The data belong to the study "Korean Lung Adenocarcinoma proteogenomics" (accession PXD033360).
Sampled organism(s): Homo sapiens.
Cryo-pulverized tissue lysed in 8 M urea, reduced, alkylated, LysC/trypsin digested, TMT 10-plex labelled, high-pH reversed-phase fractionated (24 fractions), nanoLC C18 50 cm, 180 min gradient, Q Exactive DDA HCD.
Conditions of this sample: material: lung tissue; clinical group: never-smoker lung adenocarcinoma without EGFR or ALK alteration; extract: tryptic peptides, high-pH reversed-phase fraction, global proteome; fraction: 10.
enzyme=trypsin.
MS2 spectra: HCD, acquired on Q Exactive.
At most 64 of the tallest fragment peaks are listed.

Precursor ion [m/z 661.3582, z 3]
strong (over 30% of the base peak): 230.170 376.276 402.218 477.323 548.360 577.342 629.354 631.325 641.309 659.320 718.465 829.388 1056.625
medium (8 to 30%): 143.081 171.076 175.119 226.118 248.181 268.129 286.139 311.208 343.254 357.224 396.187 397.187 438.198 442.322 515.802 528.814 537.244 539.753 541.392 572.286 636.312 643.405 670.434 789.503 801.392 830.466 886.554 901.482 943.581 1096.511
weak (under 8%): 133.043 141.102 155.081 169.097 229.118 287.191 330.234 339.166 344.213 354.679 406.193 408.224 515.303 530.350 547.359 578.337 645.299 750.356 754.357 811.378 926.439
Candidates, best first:
1. [TMT6plex]-GDP[Oxidation]GSP[Oxidation]GPP[Oxidation]GPAGIATK[TMT6plex], 0.75
2. anything else, 0.25
Annotated peaks: 141.102 internal-PA-CO | 143.081 internal-P[Oxidation]G-CO | 155.081 internal-GP | 169.097 internal-PA | 171.076 internal-P[Oxidation]G | 226.118 internal-GPA | 230.170 cleaved tag | 268.129 internal-P[Oxidation]GP | 287.191 b1 | 339.166 internal-P[Oxidation]GPA | 376.276 y1 | 396.187 internal-P[Oxidation]GPAG | 402.218 b2 | 438.198 internal-P[Oxidation]GPP[Oxidation]G | 477.323 y2 | 528.814 y9++ | 530.350 y3-H2O | 548.360 y3 | 572.286 b4 | 577.342 y10++ | 631.325 a5 | 641.309 b5-H2O | 659.320 b5 | 718.465 y5 | 754.357 b6-H2O | 789.503 y6 | 801.392 a7 | 811.378 b7-H2O | 829.388 b7 | 886.554 y7 | 926.439 b8 | 943.581 y8 | 1056.625 y9 | 1096.511 b10